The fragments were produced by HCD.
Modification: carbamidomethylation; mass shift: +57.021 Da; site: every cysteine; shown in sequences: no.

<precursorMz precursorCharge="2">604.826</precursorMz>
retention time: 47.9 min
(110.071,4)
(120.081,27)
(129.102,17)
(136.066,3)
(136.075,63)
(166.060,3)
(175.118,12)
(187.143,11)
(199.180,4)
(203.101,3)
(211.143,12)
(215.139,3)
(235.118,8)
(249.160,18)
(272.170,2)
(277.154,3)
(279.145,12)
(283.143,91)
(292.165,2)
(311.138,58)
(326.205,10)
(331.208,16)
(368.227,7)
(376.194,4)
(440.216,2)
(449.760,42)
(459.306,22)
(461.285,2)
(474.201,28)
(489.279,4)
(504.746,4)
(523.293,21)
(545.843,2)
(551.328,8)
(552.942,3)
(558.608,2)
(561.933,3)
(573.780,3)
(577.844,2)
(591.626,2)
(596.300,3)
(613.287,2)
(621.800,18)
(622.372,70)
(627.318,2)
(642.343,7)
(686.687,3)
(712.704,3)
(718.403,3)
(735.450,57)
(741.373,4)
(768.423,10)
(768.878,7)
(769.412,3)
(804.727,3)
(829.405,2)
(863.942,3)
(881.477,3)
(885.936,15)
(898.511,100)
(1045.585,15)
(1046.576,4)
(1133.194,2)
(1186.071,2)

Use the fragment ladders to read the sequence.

With a charge of 2+, the precursor at m/z 604.826 amounts to 1207.637 Da as a neutral molecule.

y-ion series, C-terminus onward, starting at 19.018 (water plus a proton):
y1 175.118: +156.100 = R
y? 331.208: +156.090 = a gap, perhaps R, or G + V
y? 459.306: +128.098 = K
y? 622.372: +163.066 = Y
y? 735.450: +113.078 = L/I
y? 898.511: +163.061 = Y
y? 1045.585: +147.074 = F
Spacing between the final y ion and MH+: 163.06 = Y

Reading the b ions from the N-terminus, with a proton (1.007) as the start:
b2 311.138: +310.131 = a gap, perhaps F + Y
b3 474.201: +163.063 = Y

Combined: YFYLYK[gap 156.090]R. These steps give only the mass of each gap. Each L may be isoleucine.

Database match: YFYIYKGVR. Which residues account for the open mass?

Gap 156.090 -> GV (156.090)
Total: 1207.639 Da calculated, 1207.637 Da from the precursor.

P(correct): 99%
What each peak is: y7 = 898.51; a2 = 283.14; y5 = 622.37; immonium Y = 136.08; b2 = 311.14; y6 = 735.45; y7²⁺ = 449.76; b3 = 474.20; immonium F = 120.08; y4 = 459.31; y8²⁺ = 523.29; internal YI-CO = 249.16; y3 = 331.21; y8 = 1045.59; y1 = 175.12; y6²⁺ = 368.23; internal YI = 277.15; internal YIY = 440.22; internal YK = 292.17